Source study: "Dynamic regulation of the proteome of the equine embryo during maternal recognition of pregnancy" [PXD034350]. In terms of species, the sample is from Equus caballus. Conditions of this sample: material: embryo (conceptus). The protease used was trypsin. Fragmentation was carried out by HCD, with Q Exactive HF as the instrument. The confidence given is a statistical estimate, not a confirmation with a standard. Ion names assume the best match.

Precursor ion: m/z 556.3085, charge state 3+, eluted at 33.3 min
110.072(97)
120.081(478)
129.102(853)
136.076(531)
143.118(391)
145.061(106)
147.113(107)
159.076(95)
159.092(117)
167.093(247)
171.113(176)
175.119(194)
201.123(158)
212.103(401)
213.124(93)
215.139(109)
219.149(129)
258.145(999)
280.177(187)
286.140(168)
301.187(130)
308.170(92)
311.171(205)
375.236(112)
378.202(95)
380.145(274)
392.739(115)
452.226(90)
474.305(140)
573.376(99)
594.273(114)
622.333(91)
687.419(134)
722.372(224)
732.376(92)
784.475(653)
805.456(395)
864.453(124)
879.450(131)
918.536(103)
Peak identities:
m/z 175.119: y1 +R
m/z 375.236: y3 +VT
m/z 474.305: y4 +V
m/z 573.376: y5 +V
m/z 687.419: y6 +N
m/z 784.475: y7 +P
m/z 392.739: y7++
m/z 171.113: b2 +VA
m/z 143.118: a2
m/z 258.145: internal-AVS
m/z 311.171: internal-PNV
Sequence: VAVSTDPNVPNVVVTR
Assignment confidence: strong, 90%
Other contenders: none in contention
Formula: C72H123N21O24
Theoretical neutral mass: 1665.9050 Da
Precursor error: -0.8 ppm
Explained intensity: 36%
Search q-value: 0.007
Organism: Equus caballus
Observed mass: 1665.904 Da